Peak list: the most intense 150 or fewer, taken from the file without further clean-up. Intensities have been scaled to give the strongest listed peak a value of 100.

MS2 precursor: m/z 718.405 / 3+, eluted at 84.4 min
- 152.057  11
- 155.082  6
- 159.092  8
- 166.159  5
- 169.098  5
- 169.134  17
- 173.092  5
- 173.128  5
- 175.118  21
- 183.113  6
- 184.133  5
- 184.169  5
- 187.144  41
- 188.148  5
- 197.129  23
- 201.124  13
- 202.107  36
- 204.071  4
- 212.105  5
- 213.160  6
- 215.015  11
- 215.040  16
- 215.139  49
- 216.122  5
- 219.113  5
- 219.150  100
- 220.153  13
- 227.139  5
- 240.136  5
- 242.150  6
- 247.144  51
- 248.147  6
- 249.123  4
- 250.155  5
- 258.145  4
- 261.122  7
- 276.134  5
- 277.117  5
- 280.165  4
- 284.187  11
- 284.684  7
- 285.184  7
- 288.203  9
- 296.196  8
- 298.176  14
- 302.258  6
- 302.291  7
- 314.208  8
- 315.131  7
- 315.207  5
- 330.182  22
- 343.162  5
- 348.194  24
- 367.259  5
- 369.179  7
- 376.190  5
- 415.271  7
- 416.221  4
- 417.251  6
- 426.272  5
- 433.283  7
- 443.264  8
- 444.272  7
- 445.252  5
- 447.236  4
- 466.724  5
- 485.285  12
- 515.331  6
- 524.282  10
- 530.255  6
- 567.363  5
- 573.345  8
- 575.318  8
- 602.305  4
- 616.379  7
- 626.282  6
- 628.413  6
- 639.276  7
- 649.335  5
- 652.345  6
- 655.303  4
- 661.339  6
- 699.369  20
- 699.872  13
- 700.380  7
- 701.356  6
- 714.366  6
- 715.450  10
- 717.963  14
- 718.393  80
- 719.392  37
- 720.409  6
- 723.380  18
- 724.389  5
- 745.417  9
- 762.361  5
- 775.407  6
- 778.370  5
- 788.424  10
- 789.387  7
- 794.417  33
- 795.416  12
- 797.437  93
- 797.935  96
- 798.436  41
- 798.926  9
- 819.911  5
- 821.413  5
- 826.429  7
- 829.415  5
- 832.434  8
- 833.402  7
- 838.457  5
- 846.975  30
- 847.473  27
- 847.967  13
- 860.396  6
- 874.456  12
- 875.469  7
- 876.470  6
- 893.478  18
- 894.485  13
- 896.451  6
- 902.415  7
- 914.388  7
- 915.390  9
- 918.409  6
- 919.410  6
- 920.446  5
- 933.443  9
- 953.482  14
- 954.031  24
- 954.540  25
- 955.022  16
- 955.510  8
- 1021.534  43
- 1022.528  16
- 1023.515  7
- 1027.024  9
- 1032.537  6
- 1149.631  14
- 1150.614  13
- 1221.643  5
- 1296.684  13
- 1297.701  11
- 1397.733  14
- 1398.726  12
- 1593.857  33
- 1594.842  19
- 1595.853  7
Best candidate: FVTIVPVTFKFEEVQTLR
Confidence: 0.99
Modifications: none | Formula: C103H161N23O27 | Matched intensity: 54% | Source protein: N/a (Copine, D7FXN0) | Neutral mass: 2152.193 Da
Explained peaks: 169.134 VP-CO internal | 173.128 VT-CO internal | 175.118 y1+ | 183.113 VT-H2O internal | 187.144 TI-CO internal | 188.148 TI-CO internal isotope | 197.129 VP internal | 201.124 VT internal | 213.160 IV internal | 215.139 TI internal | 219.150 a2+ | 220.153 a2+ isotope | 247.144 b2+ | 248.147 b2+ isotope | 249.123 TF internal | 250.155 y4-H2O++ | 277.117 FE internal | 280.165 PVT-H2O internal | 288.203 y2+ | 296.196 VPV internal | 298.176 PVT internal | 314.208 VTI internal | 330.182 b3-H2O+ | 348.194 b3+ | 443.264 b4-H2O+ | 575.318 y9++ | 616.379 y5+ | 699.369 y11++ | 699.872 y11++ isotope | 700.380 y11++ 2nd isotope | 720.409 PVTFKF internal | 745.417 y6+ | 788.424 y13-H2O++ | 797.437 y13++ | 797.935 y13++ isotope | 798.436 y13++ 2nd isotope | 838.457 y14-NH3++ | 846.975 y14++ | 847.473 y14++ isotope | 847.967 y14++ 2nd isotope | 874.456 y7+ | 954.031 y16++ | 954.540 y16++ isotope | 1021.534 y8+ | 1149.631 y9+ | 1296.684 y10+ | 1397.733 y11+ | 1398.726 y11+ isotope | 1593.857 y13+

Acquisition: Species of origin: Ectocarpus siliculosus. Sample details: strain: Ec32; material: histones from isolated nuclei; extract: acid-extracted histones, SDS-PAGE gel band, protease digest. Digested with trypsin. Instrument: Q Exactive HF-X; fragmentation: HCD.